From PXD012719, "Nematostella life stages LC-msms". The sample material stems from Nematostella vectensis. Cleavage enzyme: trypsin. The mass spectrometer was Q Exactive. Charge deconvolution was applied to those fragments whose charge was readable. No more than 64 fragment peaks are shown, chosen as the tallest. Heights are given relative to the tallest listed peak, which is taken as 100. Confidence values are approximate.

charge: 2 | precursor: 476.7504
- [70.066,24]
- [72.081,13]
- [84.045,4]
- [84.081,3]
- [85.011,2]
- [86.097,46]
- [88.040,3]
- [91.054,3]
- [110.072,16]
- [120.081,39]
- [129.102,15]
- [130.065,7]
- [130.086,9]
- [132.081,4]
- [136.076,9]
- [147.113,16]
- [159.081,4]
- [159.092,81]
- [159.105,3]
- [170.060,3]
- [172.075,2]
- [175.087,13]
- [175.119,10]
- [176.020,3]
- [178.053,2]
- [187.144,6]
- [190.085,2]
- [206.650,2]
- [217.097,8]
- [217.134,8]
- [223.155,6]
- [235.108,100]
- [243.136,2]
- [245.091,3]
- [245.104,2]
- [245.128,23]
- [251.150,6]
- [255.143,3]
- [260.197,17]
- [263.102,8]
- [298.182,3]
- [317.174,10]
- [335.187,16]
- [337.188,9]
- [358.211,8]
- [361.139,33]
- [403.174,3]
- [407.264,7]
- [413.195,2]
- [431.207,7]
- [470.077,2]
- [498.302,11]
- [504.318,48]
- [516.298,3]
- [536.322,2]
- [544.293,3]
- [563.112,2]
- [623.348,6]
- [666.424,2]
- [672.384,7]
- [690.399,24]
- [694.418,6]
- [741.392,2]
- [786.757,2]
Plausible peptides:
* DFWPFIK, probability 95%
Mods: none; Chemical formula: C50H65N9O10; Monoisotopic mass: 951.4854 Da; Error: +0.8 ppm; Backbone bonds with an ion: 5 of 6; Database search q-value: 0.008; From protein: Nuclear pore protein (NEMVEDRAFT_v1g242660, A7S3U8); Residues: 218-224; Species: Nematostella vectensis; Order taken from the database: D1-F2
Assignments:
- imm P, 70.066
- imm K-17, 84.081
- imm L/I, 86.097
- a1, 88.040
- imm F, 120.081
- y1-18, 129.102
- y1-17, 130.086
- y1, 147.113
- imm W, 159.092
- internal PF-28, 217.134
- a2, 235.108
- b2-18, 245.091
- internal PF, 245.128
- y2, 260.197
- b2, 263.102
- y5-17(2+), 337.188
- internal PFI, 358.211
- y3, 407.264
- internal FWP, 431.207
- y4, 504.318
- internal WPFI, 544.293
- y5, 690.399